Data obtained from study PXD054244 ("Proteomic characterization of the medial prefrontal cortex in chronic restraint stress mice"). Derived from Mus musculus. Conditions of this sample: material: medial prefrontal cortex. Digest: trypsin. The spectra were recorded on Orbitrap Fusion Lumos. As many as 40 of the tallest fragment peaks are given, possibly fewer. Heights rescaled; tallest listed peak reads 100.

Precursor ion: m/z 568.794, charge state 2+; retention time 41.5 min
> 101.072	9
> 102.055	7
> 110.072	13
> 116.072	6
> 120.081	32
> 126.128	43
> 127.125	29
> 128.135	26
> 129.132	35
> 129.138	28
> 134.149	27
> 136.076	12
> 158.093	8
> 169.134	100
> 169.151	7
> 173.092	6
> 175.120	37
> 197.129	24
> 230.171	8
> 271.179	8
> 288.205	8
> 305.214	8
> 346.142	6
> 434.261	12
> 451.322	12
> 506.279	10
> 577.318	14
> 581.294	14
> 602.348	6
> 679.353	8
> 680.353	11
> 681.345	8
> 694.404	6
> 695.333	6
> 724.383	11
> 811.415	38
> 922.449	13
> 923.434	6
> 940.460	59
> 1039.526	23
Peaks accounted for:
ion	m/z
y1	175.120
y2	288.205
y4	506.279
y5	577.318
y6	724.383
y7	811.415
y8	940.460
y9	1039.526
b2	197.129
y1-NH3	158.093
y2-NH3	271.179
y8-H2O	922.449
y8-NH3	923.434
a2	169.134
immonium E	102.055
immonium F	120.081
Shortlist:
1. PVESFASMLR [firm, 99%]
Modified residues: none | Elemental formula: C50H81N13O15S | Monoisotopic mass: 1135.5696 Da | Cleavages seen: 8 of 9 | Protein match: Small ribosomal subunit protein bS1m (Mrps28, Q9CY16) | Residues: 75-84 | Taxon: Mus musculus | Precursor neutral mass: 1135.573 Da | Order not shown by the fragments: S7-M8